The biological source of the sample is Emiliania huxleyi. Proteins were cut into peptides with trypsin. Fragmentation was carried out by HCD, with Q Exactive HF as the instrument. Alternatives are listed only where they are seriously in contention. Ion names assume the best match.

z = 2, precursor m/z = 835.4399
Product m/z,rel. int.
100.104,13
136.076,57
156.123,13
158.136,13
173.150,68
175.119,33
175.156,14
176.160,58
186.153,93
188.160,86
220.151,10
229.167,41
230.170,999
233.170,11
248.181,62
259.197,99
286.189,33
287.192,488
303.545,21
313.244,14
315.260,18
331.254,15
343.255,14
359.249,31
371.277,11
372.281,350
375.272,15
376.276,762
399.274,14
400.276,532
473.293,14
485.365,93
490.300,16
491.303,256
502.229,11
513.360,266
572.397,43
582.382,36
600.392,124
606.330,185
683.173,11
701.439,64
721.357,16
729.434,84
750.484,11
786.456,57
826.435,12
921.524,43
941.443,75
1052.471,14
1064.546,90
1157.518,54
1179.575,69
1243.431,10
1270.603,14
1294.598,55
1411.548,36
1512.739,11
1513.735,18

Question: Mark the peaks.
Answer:
376.276  y1
491.303  y2
606.330  y3
721.357  y4
941.443  y6
1157.518  y8
1270.603  y9
287.192  b1
400.276  b2
513.360  b3
600.392  b4
729.434  b5
786.456  b6
1064.546  b8
1179.575  b9
1294.598  b10
359.249  y1-NH3
473.293  y2-H2O
1052.471  y7-H2O
582.382  b4-H2O
259.197  a1
372.281  a2
485.365  a3
572.397  a4
701.439  a5
826.435  precursor-H2O++
136.076  imm Y
230.170  intact tag

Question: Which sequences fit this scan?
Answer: (tmt)-GLLSEGYDDDK(tmt)
Certainty: 0.99